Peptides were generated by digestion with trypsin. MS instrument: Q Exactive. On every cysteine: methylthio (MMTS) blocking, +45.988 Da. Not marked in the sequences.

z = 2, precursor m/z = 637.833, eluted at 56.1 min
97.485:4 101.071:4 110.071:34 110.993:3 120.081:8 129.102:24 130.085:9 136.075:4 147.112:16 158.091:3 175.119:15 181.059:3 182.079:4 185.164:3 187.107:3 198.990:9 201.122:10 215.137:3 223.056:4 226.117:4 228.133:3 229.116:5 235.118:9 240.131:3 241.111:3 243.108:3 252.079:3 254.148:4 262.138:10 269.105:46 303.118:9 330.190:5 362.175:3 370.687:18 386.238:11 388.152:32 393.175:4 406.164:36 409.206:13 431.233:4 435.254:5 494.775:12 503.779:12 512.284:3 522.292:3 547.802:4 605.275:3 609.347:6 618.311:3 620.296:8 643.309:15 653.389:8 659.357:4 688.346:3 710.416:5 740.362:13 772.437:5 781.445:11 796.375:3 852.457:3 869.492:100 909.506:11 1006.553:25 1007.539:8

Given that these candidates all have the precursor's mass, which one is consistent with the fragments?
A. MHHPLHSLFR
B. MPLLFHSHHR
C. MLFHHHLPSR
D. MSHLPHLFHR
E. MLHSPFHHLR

Result: A, MHHPLHSLFR.

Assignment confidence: 99%
Peak annotations: y1 (175.119); y4 (522.292); y5 (659.357); y6 (772.437); y7 (869.492); y7(2+) (435.254); y8 (1006.553); y8(2+) (503.779); b2 (269.105); b3 (406.164); y1-17 (158.091); y7-17 (852.457); y8-18(2+) (494.775); b3-18 (388.152); a2 (241.111); int. SL (201.122); int. HP (235.118); imm H (110.071); imm F (120.081)